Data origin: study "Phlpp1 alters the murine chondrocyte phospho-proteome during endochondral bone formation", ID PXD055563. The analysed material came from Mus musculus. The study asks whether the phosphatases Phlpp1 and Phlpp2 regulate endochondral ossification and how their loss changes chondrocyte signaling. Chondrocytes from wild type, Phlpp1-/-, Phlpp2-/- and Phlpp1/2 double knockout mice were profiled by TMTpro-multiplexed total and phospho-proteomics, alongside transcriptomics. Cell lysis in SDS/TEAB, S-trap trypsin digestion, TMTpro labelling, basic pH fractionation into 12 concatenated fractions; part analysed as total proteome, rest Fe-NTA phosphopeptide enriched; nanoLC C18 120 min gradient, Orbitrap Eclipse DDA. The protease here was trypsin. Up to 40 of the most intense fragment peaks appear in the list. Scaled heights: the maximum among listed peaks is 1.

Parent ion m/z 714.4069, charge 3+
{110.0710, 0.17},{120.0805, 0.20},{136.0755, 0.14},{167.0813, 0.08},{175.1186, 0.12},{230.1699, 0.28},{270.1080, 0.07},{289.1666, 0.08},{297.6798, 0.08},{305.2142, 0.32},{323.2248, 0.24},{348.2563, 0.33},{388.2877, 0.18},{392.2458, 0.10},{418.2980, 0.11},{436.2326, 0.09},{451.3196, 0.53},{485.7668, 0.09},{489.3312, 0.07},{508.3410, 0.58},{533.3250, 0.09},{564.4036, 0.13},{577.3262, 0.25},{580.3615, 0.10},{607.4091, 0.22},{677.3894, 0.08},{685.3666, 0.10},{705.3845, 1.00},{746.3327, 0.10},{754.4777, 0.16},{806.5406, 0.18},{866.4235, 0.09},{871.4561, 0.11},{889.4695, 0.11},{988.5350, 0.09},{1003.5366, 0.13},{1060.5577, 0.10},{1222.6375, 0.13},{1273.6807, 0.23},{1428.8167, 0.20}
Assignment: (tmtpro)-C(triox)K(tmtpro)DGVVFGVEK(tmtpro), 40%; other, 60%
Observed mass: 2140.199 Da
Marked peaks: 120.0805 = Imm-F | 305.2142 = intact tag | 451.3196 = y1 | 580.3615 = y2 | 1003.5366 = b3 | 1060.5577 = b4